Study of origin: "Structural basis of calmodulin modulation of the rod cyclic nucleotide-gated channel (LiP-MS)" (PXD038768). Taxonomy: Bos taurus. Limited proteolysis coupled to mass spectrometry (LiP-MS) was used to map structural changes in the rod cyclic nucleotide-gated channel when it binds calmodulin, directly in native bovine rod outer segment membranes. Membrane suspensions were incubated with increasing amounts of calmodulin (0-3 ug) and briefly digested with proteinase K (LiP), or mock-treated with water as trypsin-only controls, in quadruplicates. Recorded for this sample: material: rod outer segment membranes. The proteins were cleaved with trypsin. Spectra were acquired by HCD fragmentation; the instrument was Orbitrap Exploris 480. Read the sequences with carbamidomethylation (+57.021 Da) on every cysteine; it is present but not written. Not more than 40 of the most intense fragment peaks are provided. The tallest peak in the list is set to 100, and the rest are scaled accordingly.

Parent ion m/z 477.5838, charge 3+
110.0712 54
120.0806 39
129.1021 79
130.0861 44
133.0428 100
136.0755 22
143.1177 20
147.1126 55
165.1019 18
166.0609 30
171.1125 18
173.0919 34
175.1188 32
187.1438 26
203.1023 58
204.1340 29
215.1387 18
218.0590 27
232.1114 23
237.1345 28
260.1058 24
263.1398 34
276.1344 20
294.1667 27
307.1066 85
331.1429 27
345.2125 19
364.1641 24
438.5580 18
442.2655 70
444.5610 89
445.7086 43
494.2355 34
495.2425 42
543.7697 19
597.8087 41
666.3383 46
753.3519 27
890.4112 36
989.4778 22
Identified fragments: y1 +K = 147.1126, y3 +PT = 345.2125, y4 +P = 442.2655, y11^2 = 597.8087, y12^2 +H = 666.3383, y12^3 = 444.5610, b2 +VH = 237.1345, b9 = 989.4778, b9^2 = 495.2425, b10^2 +P = 543.7697, y1-H2O = 129.1021, y1-NH3 = 130.0861, H immonium = 110.0712
Candidate: VHRPPEGSEPPTK (prob. 0.85) or something else (prob. 0.15)
Modifications: none; Calculated mass: 1429.7314 Da; Precursor mass error: -1.3 ppm; Share of listed intensity explained: 40%; Cleavages seen: 5 of 12; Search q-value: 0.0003; Protein match: Transmembrane protein 237 (TMEM237, E1BN97); Position in protein: 52-64; Observed mass: 1429.730 Da; Order not fixed by the main ion series: R3-E9, P11-T12